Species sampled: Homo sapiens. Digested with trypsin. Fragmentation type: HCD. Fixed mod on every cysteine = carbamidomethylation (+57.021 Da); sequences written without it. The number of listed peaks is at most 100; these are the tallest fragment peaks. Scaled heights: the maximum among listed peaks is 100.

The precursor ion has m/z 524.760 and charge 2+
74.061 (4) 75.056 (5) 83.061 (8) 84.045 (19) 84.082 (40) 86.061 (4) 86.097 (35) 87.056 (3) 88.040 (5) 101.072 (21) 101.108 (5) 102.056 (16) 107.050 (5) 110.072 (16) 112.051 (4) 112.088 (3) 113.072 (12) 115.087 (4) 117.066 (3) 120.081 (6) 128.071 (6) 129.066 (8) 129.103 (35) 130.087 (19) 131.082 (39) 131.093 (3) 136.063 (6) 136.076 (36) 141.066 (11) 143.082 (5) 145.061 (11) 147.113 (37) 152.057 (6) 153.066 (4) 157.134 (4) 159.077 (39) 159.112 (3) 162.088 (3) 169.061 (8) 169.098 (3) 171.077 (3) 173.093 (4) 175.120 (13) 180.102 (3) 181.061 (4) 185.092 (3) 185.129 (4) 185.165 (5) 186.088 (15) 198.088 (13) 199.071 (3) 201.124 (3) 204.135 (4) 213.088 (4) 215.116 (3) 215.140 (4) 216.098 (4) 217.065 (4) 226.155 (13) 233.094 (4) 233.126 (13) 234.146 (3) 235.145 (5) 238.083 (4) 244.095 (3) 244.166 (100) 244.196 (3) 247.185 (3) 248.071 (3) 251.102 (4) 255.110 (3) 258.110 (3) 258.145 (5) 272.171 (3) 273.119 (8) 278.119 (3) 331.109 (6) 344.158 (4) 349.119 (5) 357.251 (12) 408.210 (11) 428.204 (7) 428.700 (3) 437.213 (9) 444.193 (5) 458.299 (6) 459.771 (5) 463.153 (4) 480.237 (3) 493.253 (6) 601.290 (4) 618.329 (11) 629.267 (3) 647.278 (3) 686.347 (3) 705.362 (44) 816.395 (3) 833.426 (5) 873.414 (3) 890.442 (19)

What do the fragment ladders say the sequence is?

Neutral mass 1047.505 Da (precursor m/z 524.760, 2+).

y ladder, read from the C-terminal end, beginning with water plus a proton (19.018):
y1 147.113: +128.095 = K
y2 244.166: +97.053 = P
y3 357.251: +113.085 = L/I
y4 458.299: +101.048 = T
y5 618.329: +160.030 = C(+57.02)
y6 705.362: +87.033 = S
y7 833.426: +128.064 = Q
y8 890.442: +57.016 = G
Subtracting the last y ion from MH+: 158.07 = a gap (could be A + S, or G + T, in either order)

b series, read from the N-terminus, starting from a proton (1.007):
b2 159.077: +158.070 = a gap (could be A + S, or G + T, in either order)
b3 216.098: +57.021 = G
b4 344.158: +128.060 = Q

That gives [gap 158.070]GQSCTLPK; these steps do not settle the rest. Leu and Ile weigh the same, so both are written L.

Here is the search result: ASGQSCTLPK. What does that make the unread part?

AS weighs 158.069, for the gap of 158.070.
The peptide's calculated mass is 1047.502 Da.

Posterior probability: 99%
Explained peaks: 74.061 [Imm-T], 84.045 [Imm-Q-NH3], 84.082 [Imm-K-NH3], 86.097 [Imm-L/I], 101.072 [Imm-Q], 101.108 [Imm-K], 117.066 [internal SG-CO], 129.103 [y1-H2O], 130.087 [y1-NH3], 131.082 [a2], 141.066 [b2-H2O], 145.061 [internal SG], 147.113 [y1], 159.077 [b2], 186.088 [internal GQ], 198.088 [b3-H2O], 215.140 [internal TL], 216.098 [b3], 226.155 [y2-H2O], 244.166 [y2], 248.071 [internal SC], 255.110 [internal SGQ-H2O], 273.119 [internal SGQ], 331.109 [internal SCT-H2O], 344.158 [b4], 349.119 [internal SCT], 357.251 [y3], 408.210 [y7-H2O++], 437.213 [y8-NH3++], 458.299 [y4], 480.237 [y9-H2O++], 618.329 [y5], 705.362 [y6], 816.395 [y7-NH3], 833.426 [y7], 873.414 [y8-NH3], 890.442 [y8]